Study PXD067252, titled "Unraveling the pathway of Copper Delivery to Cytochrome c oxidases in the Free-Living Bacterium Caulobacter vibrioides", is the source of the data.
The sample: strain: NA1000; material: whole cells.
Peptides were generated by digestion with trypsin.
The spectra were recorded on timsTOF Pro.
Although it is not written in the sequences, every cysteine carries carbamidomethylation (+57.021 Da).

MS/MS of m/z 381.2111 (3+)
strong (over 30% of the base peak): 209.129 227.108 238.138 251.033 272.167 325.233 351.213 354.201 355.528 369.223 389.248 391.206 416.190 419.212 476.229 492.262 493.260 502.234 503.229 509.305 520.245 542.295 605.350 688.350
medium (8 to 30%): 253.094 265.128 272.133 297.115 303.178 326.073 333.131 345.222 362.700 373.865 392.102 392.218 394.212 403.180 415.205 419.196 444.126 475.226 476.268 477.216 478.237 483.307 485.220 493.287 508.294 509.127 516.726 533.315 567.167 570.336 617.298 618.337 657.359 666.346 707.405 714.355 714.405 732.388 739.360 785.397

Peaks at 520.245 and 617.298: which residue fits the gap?
For a gap of 97.053, the match is proline (P), with residue mass 97.053.

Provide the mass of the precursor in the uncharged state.
Multiplying (m/z − 1.00728) by 3 gives a neutral mass of 1140.611 Da.

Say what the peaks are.
y2 +PR at 272.167, y3 +P at 369.223, y8^2 at 493.260, b2 +RD at 272.133, b3 +F at 419.196, b4 +T at 520.245, b5 +P at 617.298, y3-18 at 351.213, y4-17 at 508.294, y5-17 at 605.350, y5-17^2 at 303.178, b4-18 at 502.234, a3 at 391.206

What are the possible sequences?
RDFTPRPPR
Posterior probability: 99%

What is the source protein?
DEAD-box RNA helicase-like protein (CCNA_01546, A0A0H3C896), residues 555 to 563.

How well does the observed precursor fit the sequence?
With a calculated m/z of 381.2124, the error comes to -3.3 ppm.